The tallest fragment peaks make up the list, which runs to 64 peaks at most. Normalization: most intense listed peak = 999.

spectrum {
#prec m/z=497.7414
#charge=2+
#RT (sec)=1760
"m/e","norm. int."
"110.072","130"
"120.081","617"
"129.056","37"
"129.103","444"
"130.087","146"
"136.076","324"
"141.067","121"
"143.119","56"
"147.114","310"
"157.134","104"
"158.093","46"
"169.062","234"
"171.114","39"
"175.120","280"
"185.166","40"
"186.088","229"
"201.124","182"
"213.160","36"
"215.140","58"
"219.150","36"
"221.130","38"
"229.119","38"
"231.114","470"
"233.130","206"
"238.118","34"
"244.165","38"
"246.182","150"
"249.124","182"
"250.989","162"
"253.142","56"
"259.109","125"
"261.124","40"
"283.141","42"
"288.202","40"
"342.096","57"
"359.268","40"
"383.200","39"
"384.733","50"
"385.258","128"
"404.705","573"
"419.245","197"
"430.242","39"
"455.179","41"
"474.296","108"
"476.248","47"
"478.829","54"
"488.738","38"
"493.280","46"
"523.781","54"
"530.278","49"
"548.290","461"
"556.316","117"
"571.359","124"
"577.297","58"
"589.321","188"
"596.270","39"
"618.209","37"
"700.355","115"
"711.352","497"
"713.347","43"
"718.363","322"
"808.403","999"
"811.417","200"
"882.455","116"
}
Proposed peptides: {"ANPYEMIR isolated at M+1": "highly likely"}
Theoretical neutral mass: 992.4750 Da
Share of listed intensity explained: 43%
Backbone bonds with an ion: 6 of 7
Observed mass: 993.468 Da (M+1 peak)
Peak identities: [(136.08, "imm(Y)"), (158.09, "a2"), (169.06, "b2-NH3"), (175.12, "y1"), (186.09, "b2"), (233.13, "int(PY-CO)"), (261.12, "int(PY)"), (283.14, "b3"), (288.20, "y2"), (404.71, "y6++"), (419.25, "y3"), (488.74, "parent-NH3++"), (530.28, "y4-H2O"), (548.29, "y4"), (711.35, "y5"), (808.40, "y6")]

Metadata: The sample was taken from Homo sapiens. Protease for the digest: trypsin. The spectra were recorded with HCD fragmentation.